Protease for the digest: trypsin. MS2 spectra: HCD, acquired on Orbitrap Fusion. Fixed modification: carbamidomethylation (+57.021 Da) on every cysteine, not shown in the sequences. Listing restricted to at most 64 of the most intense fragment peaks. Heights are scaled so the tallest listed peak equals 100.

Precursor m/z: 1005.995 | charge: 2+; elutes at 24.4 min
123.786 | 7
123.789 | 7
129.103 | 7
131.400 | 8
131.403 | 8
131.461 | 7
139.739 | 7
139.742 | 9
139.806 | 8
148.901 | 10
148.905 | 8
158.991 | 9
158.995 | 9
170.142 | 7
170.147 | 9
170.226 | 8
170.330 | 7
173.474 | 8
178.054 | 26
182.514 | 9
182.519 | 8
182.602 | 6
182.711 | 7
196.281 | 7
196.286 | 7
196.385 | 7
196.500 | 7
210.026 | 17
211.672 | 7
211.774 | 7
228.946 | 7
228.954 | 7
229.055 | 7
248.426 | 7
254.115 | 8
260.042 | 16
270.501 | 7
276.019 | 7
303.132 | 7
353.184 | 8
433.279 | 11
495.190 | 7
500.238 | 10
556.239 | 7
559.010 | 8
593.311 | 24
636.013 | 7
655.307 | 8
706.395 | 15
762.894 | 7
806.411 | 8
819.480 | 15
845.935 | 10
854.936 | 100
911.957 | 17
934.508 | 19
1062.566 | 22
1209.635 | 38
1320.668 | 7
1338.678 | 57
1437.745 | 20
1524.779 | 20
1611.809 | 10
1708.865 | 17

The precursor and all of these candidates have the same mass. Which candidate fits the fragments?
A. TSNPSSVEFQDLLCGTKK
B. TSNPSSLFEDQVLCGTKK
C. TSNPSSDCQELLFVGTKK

Answer: A

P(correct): 0.99
Peak annotations: y4 at 433.28; y5 at 593.31; y6 at 706.40; y7 at 819.48; y8 at 934.51; y9 at 1062.57; y10 at 1209.64; y11 at 1338.68; y12 at 1437.75; y13 at 1524.78; y13 2+ at 762.89; y14 at 1611.81; y14 2+ at 806.41; y15 at 1708.87; y15 2+ at 854.94; y16 2+ at 911.96; b3 at 303.13; y1-H2O at 129.10; y11-H2O at 1320.67; y15-H2O 2+ at 845.94; b6-H2O at 556.24; b7-H2O at 655.31; int(PSSVE) at 500.24